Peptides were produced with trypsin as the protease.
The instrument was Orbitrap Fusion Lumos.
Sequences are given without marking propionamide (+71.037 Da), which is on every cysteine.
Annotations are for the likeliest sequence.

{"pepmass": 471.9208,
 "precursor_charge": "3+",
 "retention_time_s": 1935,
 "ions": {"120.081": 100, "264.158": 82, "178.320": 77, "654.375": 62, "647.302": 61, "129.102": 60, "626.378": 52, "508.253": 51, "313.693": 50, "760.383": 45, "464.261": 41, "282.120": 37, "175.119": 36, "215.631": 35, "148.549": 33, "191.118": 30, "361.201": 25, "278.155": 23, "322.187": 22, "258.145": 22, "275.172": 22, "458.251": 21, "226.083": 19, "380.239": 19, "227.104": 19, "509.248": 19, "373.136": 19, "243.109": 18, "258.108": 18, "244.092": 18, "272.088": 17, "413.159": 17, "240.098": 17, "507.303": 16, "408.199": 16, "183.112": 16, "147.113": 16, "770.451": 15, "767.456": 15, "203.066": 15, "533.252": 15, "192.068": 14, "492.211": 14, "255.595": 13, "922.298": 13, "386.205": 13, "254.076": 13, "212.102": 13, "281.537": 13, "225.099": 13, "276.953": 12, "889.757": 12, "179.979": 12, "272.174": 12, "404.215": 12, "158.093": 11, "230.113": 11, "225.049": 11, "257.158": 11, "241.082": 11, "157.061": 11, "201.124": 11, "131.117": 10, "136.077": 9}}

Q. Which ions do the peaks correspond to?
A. 147.113 y1, 275.172 y2, 404.215 y3, 533.252 y4, 647.302 y5, 760.383 y6, 361.201 b3, 458.251 b4, 278.155 b5++, 654.375 b6, 767.456 b7, 129.102 y1-H2O, 258.145 y2-NH3, 386.205 y3-H2O, 626.378 a6, 373.136 internal NEE, 120.081 immonium F

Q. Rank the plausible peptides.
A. FGRPPVLNEEQK - 99%

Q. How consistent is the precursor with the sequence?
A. The error is -0.5 ppm, given a calculated m/z of 471.9210.

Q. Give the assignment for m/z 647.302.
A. That peak, m/z 647.302, is y5: the last 5 residues (NEEQK), charge 1+.

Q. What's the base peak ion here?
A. You are looking at immonium F at m/z 120.081, which corresponds to the immonium ion of phenylalanine.

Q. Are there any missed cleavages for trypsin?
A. No.